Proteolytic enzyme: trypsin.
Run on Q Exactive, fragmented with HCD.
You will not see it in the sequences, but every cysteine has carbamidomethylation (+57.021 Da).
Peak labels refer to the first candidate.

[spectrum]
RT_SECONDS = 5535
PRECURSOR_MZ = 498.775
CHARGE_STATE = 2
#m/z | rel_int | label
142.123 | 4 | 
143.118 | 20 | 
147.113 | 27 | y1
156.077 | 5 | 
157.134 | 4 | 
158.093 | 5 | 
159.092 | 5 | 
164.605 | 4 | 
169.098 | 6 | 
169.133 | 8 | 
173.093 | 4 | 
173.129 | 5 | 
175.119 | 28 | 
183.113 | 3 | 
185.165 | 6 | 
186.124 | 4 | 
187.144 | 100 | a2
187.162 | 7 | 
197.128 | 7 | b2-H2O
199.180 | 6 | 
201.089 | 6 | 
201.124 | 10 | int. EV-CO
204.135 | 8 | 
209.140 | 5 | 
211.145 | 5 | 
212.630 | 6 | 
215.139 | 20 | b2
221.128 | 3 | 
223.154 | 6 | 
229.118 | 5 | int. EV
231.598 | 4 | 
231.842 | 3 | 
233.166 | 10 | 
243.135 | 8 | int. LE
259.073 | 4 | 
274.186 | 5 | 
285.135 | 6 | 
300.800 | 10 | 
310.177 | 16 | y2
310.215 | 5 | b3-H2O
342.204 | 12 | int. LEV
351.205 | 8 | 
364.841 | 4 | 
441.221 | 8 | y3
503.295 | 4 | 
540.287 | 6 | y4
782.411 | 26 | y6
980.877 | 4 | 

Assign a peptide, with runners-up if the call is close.
TILEVMYK
Posterior probability: 99%

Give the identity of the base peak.
The peak at m/z 187.144 comes from a2, that is, the first 2 residues (TI), charge 1+, minus CO.